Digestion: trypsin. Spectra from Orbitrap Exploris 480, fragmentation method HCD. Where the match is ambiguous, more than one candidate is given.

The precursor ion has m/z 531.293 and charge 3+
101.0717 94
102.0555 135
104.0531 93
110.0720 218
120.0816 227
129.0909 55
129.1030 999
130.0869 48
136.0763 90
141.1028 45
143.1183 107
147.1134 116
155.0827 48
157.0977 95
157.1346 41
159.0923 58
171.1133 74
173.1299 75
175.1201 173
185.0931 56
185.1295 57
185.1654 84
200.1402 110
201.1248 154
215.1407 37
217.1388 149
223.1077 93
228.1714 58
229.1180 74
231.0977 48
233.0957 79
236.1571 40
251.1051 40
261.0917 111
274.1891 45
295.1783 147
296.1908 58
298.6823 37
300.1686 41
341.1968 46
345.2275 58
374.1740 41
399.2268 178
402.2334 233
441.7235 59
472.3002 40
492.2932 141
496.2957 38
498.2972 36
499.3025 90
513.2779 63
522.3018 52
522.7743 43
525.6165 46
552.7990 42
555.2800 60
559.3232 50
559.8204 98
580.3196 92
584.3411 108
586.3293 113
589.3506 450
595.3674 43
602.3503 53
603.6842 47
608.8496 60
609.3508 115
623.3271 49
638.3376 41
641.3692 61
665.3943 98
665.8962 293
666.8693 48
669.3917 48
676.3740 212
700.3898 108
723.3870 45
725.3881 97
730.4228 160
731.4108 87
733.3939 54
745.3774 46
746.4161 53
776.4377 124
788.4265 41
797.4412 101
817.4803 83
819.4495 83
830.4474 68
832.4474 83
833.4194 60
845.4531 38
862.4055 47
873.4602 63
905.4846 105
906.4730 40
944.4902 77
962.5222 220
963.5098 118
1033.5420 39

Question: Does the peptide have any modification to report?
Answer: No modifications to list.

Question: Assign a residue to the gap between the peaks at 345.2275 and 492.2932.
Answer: A gap of 147.0657 fits phenylalanine (F), residue mass 147.0684.

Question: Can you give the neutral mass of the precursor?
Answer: 1590.857 Da, where the mass equals 3 times (m/z − 1.00728).

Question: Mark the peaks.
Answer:
589.35: y5
120.08: imm F
676.37: y6
175.12: y1
295.18: y5^2+
492.29: y4
101.07: imm Q
873.46: y8-18
345.23: y3
228.17: b2
159.09: imm W
525.62: precursor-17^3+
274.19: y2
788.43: b7
298.68: b5-18^2+

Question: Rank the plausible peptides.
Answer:
1. VKIWSSSQSPFAVR - 0.99

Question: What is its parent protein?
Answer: 4-hydroxybenzoyl-CoA reductase subunit alpha (DEACI_1597, A0A8S0WN18), residues 228 to 241.

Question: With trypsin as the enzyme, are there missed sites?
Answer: The sequence shows 1: after K2.

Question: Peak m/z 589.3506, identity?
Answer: m/z 589.3506 is identified as y5, representing the last 5 residues (PFAVR), charge 1+.

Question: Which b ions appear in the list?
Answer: b2 and b7.